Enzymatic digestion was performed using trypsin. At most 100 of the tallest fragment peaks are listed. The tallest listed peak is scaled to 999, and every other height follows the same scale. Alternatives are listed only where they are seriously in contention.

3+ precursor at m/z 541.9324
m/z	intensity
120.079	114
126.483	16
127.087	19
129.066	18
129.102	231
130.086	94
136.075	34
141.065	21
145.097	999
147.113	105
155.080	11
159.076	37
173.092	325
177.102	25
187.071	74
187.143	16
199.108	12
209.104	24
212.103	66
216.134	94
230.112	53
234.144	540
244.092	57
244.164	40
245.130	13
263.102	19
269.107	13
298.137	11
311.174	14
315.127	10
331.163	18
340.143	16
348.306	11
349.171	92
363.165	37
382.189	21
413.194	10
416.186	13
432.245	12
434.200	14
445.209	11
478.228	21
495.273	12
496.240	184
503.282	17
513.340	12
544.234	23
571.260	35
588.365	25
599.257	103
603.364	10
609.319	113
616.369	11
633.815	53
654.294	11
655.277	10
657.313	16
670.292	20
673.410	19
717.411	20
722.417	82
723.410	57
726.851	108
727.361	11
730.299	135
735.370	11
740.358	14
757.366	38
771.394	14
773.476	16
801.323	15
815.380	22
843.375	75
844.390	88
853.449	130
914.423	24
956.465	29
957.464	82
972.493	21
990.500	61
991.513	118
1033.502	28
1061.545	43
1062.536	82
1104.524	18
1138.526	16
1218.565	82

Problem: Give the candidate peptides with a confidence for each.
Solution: TAGEGFAHMIIFDSK
ID confidence: secure, 99%
Could also be: none close

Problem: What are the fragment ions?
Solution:
  145.097 a2
  234.144 y2
  173.092 b2
  129.102 y1-H2O
  496.240 y4
  853.449 y7
  120.079 F immonium
  609.319 y5
  147.113 y1
  216.134 y2-H2O
  130.086 y1-NH3
  349.171 y3
  187.071 GE internal
  212.103 b3-H2O
  990.500 y8
  244.092 GEG internal
  230.112 b3
  1061.545 y9
  159.076 GE-CO internal
  209.104 AH internal
  382.189 HMI internal
  972.493 y8-H2O
  478.228 y4-H2O
  263.102 FD internal
  129.066 AG internal
  331.163 y3-H2O
  340.143 AHM internal
  245.130 MI internal
  269.107 HM internal
  495.273 HMII internal
  155.080 b2-H2O
  413.194 GFAH internal
Looks chimeric with: LKASLPPSLTIADVAK, 3+, precursor 541.99. Ions: y4 432.245, y5 503.282, b5 513.340, y6 616.369, y7 717.411